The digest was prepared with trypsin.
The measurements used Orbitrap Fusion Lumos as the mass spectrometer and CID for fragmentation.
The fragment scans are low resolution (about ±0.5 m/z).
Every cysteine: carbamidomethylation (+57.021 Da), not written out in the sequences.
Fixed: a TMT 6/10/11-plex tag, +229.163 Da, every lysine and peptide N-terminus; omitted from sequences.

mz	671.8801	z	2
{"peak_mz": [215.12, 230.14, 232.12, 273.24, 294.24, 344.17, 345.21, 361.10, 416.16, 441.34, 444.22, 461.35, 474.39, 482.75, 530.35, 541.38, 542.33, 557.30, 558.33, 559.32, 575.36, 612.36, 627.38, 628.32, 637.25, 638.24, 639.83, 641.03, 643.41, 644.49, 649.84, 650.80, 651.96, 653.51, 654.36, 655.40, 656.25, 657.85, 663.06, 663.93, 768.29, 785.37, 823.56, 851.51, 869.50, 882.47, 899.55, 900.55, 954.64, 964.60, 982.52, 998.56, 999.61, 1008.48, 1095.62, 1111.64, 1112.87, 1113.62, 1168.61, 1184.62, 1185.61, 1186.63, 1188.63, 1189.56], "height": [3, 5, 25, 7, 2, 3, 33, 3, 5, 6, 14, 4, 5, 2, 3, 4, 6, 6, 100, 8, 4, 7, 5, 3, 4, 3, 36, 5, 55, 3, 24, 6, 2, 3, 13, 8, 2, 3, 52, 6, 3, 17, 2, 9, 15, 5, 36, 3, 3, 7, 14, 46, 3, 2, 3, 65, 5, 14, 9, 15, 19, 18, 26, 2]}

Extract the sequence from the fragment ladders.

Taking the precursor at m/z 671.8801 with its charge of 2+, we get a neutral mass of 1341.746 Da.

y fragments, read from the C-terminus, starting with one water and one proton (19.018):
y2 232.12: +213.10 = a gap that could be G + R, or N + V
y3 361.10: +128.98 = E
y4 474.39: +113.29 = L/I
y5 575.36: +100.97 = T
y7 785.37: +210.01 = a gap that could be L/I + P
y8 899.55: +114.18 = N
y9 998.56: +99.01 = V
Gap between the last y ion and the whole peptide (MH+): 344.19 = D with the terminal +229.16

Reading the b ions from the N-terminus, with a proton (1.007) as the start:
b1 345.21: +344.20 = D with the terminal +229.16
b2 444.22: +99.01 = V
b3 558.33: +114.11 = N
b ion 869.50: +311.17 = a gap, left open
b ion 982.52: +113.02 = L/I
b ion 1111.64: +129.12 = E
b ion 1168.61: +56.97 = G
Whole peptide (MH+, less water) minus the last b ion: 156.13 = R

From these steps alone: DVN[gap 210.01]TLEGR. Each L may be isoleucine.

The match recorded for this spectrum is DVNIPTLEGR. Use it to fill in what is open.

Gap 210.01 -> IP (210.137)
Peptide mass: 1341.746 Da (calculated).

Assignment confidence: 99%
Ion assignments: [(232.12, "y2+ +GR"), (361.10, "y3+ +E"), (474.39, "y4+ +L"), (575.36, "y5+ +T"), (785.37, "y7+ +IP"), (899.55, "y8+ +N"), (998.56, "y9+ +V"), (345.21, "b1+ +D"), (444.22, "b2+ +V"), (558.33, "b3+ +N"), (869.50, "b6+ +IPT"), (982.52, "b7+ +L"), (1111.64, "b8+ +E"), (1168.61, "b9+ +G"), (215.12, "y2-NH3+"), (344.17, "y3-NH3+"), (557.30, "y5-H2O+"), (882.47, "y8-NH3+"), (541.38, "b3-NH3+"), (653.51, "b4-H2O+"), (851.51, "b6-H2O+"), (964.60, "b7-H2O+"), (530.35, "a3+"), (643.41, "a4+"), (654.36, "b4-NH3+ or y6-H2O+"), (663.06, "precursor-H2O++"), (559.32, "b3+ M+1"), (900.55, "y8+ M+1"), (999.61, "y9+ M+1")]